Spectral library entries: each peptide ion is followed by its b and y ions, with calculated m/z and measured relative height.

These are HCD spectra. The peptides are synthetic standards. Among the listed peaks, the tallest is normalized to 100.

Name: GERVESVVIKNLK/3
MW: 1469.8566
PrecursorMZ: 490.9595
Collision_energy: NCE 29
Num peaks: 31
147.113 27 y1
187.071 2 b2
251.671 3 y4²⁺
260.197 12 y2
286.145 3 b5²⁺
308.213 32 y5²⁺
329.661 16 b6²⁺
343.172 4 b3
357.747 63 y6²⁺
374.240 29 y3
379.196 16 b7²⁺
407.281 9 y7²⁺
428.730 7 b8²⁺
442.241 5 b4
450.797 11 y8²⁺
502.335 67 y4
515.319 2 y9²⁺
549.319 1 b10²⁺
564.853 1 y10²⁺
571.283 20 b5
606.341 12 b11²⁺
615.419 100 y5
642.904 2 y11²⁺
658.315 64 b6
662.883 10 b12²⁺
714.487 59 y6
757.384 88 b7
813.556 4 y7
856.452 29 b8
900.588 2 y8
969.536 8 b9

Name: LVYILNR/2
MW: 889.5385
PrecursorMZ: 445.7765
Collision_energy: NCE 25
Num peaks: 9
175.119 2 y1
213.160 27 b2
289.162 3 y2
339.700 5 y5²⁺
376.223 5 b3
402.246 21 y3
515.330 17 y4
678.393 100 y5
777.462 6 y6

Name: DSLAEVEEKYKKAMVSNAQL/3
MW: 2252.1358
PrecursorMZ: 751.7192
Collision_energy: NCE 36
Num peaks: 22
132.102 68 y1
203.066 100 b2
260.160 32 y2
316.150 82 b3
331.198 4 y3
387.187 68 b4
516.230 42 b5
615.298 18 b6
744.341 8 b7
746.388 8 b13²⁺
755.408 6 y13²⁺
811.908 10 b14²⁺
861.443 24 b15²⁺
869.464 8 y15²⁺
904.959 20 b16²⁺
961.514 14 y9
961.980 18 b17²⁺
969.504 6 y17²⁺
997.499 20 b18²⁺
1061.528 6 b19²⁺
1089.609 4 y10
1164.542 4 b10

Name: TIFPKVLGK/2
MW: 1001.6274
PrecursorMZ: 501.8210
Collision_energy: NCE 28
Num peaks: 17
147.113 5 y1
204.134 6 y2
215.139 63 b2
272.694 1 y5²⁺
317.218 5 y3
321.221 8 y6²⁺
362.207 7 b3
394.755 90 y7²⁺
416.287 6 y4
451.297 5 y8²⁺
544.382 7 y5
641.434 80 y6
686.424 2 b6
788.503 100 y7
799.508 2 b7
856.529 1 b8
901.587 2 y8

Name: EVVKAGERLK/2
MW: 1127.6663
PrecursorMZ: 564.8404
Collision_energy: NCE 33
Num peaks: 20
147.113 4 y1
229.118 38 b2
260.197 1 y2
328.187 4 b3
337.203 2 y6²⁺
401.251 28 y7²⁺
416.298 5 y3
435.246 3 b8²⁺
450.785 31 y8²⁺
456.282 2 b4
491.788 9 b9²⁺
500.319 7 y9²⁺
527.319 6 b5
584.340 2 b6
602.362 43 y5
673.399 100 y6
801.494 55 y7
869.484 1 b8
900.562 31 y8
982.568 2 b9

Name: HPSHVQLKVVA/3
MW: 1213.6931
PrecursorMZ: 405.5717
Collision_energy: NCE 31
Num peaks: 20
189.123 47 y2
230.109 36 b4²⁺
235.119 76 b2
279.643 9 b5²⁺
288.192 2 y3
322.151 29 b3
343.672 100 b6²⁺
400.214 29 b7²⁺
416.287 12 y4
447.282 7 y8²⁺
459.210 76 b4
464.262 38 b8²⁺
490.798 8 y9²⁺
513.796 25 b9²⁺
529.371 13 y5
539.324 14 y10²⁺
558.278 25 b5
657.429 8 y6
686.337 33 b6
799.421 44 b7

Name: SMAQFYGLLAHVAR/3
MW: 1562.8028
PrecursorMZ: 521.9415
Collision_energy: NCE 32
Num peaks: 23
175.119 15 y1
219.080 100 b2
241.645 12 y4²⁺
246.156 19 y2
277.164 8 y5²⁺
290.117 20 b3
333.706 17 y6²⁺
345.224 22 y3
390.248 10 y7²⁺
418.175 4 b4
418.759 39 y8²⁺
482.283 47 y4
500.290 43 y9²⁺
553.320 73 y5
565.244 2 b5
573.825 40 y10²⁺
637.854 5 y11²⁺
666.405 55 y6
673.372 15 y12²⁺
779.489 13 y7
836.510 67 y8
999.573 35 y9
1146.642 25 y10

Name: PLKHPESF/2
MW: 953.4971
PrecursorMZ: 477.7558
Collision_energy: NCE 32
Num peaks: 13
166.086 76 y1
211.144 36 b2
253.118 72 y2
287.179 12 b5²⁺
339.239 33 b3
351.700 57 b6²⁺
395.216 37 b7²⁺
476.298 27 b4
479.214 100 y4
616.273 26 y5
702.393 13 b6
744.367 68 y6
857.452 54 y7

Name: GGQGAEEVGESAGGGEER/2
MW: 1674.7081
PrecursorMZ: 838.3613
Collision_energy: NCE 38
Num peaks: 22
115.050 6 b2
175.119 16 y1
243.109 13 b3
300.130 9 b4
304.162 18 y2
371.167 4 b5
433.204 1 y3
490.226 4 y4
500.210 3 b6
547.247 7 y5
604.269 21 y6
629.253 3 b7
675.306 15 y7
728.321 2 b8
762.338 39 y8
891.380 12 y9
948.402 100 y10
1047.470 42 y11
1176.513 25 y12
1305.555 20 y13
1376.592 5 y14
1433.614 9 y15